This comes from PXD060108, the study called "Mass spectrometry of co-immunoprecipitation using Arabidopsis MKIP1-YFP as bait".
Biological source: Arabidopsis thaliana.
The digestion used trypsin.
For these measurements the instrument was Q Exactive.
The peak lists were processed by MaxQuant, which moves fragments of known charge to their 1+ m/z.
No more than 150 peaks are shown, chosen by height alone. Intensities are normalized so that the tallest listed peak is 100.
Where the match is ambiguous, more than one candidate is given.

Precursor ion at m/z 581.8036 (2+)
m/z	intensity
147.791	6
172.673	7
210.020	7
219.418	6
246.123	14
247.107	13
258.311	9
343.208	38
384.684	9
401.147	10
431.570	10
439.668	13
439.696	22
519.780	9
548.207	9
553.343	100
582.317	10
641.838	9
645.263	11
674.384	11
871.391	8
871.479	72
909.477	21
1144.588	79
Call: QYGNFPLPAR
Posterior probability: 90%
PTMs: none
Theoretical neutral mass: 1161.5931 Da
Error: -0.4 ppm
Backbone bonds with an ion: 3 of 9
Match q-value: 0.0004
Precursor neutral mass: 1161.593 Da
Order not shown by the fragments: Q1-Y2, G3-F5, P6-L7, P8-R10
Peaks accounted for:
343.21	y3
553.34	y5
871.48	y8